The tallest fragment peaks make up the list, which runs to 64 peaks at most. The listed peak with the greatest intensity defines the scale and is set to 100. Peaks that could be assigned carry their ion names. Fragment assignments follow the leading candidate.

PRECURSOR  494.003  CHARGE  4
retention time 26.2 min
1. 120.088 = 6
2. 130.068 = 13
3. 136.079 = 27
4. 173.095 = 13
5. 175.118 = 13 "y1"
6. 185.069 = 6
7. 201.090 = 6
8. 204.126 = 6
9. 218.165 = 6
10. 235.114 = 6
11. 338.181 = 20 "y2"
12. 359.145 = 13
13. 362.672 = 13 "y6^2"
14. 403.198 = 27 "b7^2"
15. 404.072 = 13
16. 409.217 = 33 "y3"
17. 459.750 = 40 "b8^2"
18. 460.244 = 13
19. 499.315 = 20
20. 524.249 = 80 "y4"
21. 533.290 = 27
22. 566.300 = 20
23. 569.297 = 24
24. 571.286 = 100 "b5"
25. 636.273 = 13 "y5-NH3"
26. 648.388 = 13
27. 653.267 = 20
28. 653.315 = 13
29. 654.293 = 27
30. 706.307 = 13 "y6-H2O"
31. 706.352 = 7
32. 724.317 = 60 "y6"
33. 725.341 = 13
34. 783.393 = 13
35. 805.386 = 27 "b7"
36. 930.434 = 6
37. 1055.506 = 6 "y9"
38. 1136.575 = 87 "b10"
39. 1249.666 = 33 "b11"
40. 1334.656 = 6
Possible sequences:
1. RGELDPHLFAIAEDAYR [firm, 99%]
Formula: C88H133N25O27; Theoretical neutral mass: 1971.9803 Da; Share of listed intensity explained: 63%; Bond coverage: 9 of 16; Measured neutral mass: 1971.983 Da; Residues the ladder does not order: R1-D5, P6-H7, F9-A10, A12-E13

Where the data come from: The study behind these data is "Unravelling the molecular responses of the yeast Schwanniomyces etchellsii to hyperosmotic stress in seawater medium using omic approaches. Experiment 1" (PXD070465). Sample details: organism: Schwanniomyces etchellsii; strain: CECT 11406; material: yeast cells. For digestion, trypsin was used. Instrument | TripleTOF 6600+.